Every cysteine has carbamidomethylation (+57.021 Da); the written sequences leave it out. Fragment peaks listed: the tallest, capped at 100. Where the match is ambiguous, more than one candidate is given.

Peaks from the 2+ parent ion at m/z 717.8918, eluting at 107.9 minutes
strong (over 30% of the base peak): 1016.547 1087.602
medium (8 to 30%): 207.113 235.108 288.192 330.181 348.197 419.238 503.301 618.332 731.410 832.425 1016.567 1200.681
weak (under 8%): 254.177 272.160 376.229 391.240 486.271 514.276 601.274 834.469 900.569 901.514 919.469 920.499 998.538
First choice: FSIAPSTIDQSLR
ID confidence: near certain, 99%
Modifications: none | Precursor error: +12.3 ppm | Share of listed intensity explained: 77% | Cleavages seen: 7 of 12 | Precursor neutral mass: 1433.769 Da
Fragment assignments:
| m/z | ion |
|---|---|
| 207.113 | a2+ |
| 235.108 | b2+ |
| 330.181 | b3-H2O+ |
| 348.197 | b3+ |
| 391.240 | a4+ |
| 419.238 | b4+ |
| 486.271 | y4-NH3+ |
| 503.301 | y4+ |
| 618.332 | y5+ |
| 731.410 | y6+ |
| 919.469 | y8+ |
| 998.538 | y9-H2O+ |
| 1016.547 | y9+ |
| 1087.602 | y10+ |
| 1200.681 | y11+ |

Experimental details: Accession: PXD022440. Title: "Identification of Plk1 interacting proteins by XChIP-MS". organism=Xenopus laevis. Conditions of this sample: material: chromatin immunoprecipitate from sperm nuclei replicated in egg extract; extract: formaldehyde cross-linked chromatin immunoprecipitation, in-gel tryptic digest. The protein sample was treated with trypsin for digestion. Acquired on TripleTOF 4600.